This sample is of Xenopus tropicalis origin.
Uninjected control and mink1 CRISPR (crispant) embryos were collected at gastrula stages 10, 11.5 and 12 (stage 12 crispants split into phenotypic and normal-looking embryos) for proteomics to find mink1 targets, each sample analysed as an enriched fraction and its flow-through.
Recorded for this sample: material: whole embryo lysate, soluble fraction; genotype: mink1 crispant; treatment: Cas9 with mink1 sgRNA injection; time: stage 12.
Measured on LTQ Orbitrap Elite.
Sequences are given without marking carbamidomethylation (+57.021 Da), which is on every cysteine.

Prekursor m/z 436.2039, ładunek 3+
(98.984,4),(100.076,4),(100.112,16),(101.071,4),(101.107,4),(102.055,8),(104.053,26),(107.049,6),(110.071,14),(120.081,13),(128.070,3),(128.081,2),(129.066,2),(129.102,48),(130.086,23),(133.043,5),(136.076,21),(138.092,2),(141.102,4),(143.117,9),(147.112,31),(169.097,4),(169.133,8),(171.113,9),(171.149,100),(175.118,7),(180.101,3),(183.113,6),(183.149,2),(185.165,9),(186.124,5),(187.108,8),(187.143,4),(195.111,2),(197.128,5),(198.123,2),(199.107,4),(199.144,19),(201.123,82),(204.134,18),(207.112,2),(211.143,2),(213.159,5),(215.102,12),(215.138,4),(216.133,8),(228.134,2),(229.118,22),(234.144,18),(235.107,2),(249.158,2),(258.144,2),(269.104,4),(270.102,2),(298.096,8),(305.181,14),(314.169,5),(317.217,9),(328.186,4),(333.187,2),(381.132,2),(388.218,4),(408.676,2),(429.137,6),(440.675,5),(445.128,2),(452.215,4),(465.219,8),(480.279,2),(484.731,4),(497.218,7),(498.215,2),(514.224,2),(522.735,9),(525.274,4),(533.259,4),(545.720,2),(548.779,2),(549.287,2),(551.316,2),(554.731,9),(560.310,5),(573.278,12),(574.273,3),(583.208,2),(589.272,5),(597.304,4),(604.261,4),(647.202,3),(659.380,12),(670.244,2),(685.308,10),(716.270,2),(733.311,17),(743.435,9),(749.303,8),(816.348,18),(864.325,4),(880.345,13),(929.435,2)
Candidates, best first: {"VVDLMCHM[Oxidation]ASK": "60%", "VVDLM[Oxidation]CHMASK": "40%"}
Peak assignments for the first candidate: 101.107 -> immonium K, 104.053 -> immonium M, 110.071 -> immonium H, 129.102 -> y1-18, 130.086 -> y1-17, 133.043 -> immonium C(cam), 147.112 -> y1, 171.149 -> a2, 199.144 -> b2, 216.133 -> y2-18, 234.144 -> y2, 305.181 -> y3, 314.169 -> b3, 328.186 -> internal VDL, 388.218 -> y4-64, 408.676 -> y7-64^2+, 429.137 -> internal MCH, 440.675 -> y7^2+, 445.128 -> internal CHM[Oxidation], 452.215 -> y4, 465.219 -> y8-64^2+, 497.218 -> y8^2+, 522.735 -> y9-64^2+, 525.274 -> y5-64, 545.720 -> y9-18^2+, 554.731 -> y9^2+, 589.272 -> y5, 604.261 -> y10^2+, 685.308 -> y6-64, 749.303 -> y6, 816.348 -> y7-64, 880.345 -> y7, 929.435 -> y8-64